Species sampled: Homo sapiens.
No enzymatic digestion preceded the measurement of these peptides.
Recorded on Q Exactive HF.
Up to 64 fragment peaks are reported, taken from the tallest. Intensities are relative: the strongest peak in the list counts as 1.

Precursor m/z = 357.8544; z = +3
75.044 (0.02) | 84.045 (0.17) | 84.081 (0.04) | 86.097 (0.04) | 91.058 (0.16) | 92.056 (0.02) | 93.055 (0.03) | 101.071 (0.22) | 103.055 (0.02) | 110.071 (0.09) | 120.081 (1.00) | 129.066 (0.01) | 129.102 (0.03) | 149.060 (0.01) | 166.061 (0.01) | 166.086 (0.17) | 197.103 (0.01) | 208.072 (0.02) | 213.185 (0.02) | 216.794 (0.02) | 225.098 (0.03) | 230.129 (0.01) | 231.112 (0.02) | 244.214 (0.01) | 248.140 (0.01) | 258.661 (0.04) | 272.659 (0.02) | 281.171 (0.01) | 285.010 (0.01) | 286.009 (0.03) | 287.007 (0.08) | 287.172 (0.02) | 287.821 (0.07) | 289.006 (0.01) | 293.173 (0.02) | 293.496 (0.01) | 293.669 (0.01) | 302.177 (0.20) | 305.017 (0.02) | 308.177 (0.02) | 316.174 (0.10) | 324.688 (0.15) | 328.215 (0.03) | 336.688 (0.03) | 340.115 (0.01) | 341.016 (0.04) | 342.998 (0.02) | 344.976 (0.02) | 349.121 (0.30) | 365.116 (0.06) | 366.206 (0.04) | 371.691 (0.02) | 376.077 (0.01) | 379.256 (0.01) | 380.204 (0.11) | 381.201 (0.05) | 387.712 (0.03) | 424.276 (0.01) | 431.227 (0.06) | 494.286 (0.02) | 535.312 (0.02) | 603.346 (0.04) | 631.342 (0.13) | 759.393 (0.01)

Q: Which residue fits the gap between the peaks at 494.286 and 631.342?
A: The distance between the peaks is 137.056, which fits the residue mass of histidine (H), 137.059.

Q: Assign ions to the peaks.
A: y1 +F = 166.086, b2 +SH = 225.098, b3 +R = 381.201, b4 +L = 494.286, b5 +H = 631.342, b5^2 = 316.174, b6^2 +Q = 380.204, b6-NH3^2 = 371.691, a2 = 197.103, a5 = 603.346, RLHQ internal = 535.312, immonium Q-NH3 = 84.045, immonium L/I = 86.097, immonium Q = 101.071, immonium H = 110.071, immonium F = 120.081

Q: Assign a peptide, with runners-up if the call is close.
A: SHRLHQFF, probability 99%

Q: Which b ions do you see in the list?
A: b2, b3, b4, b5 and b6.

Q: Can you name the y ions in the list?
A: y1.

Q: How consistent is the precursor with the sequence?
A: Theory gives m/z 357.8543; the error is then +0.3 ppm.

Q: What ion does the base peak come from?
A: The peak at m/z 120.081 belongs to immonium F, i.e. the immonium ion of phenylalanine.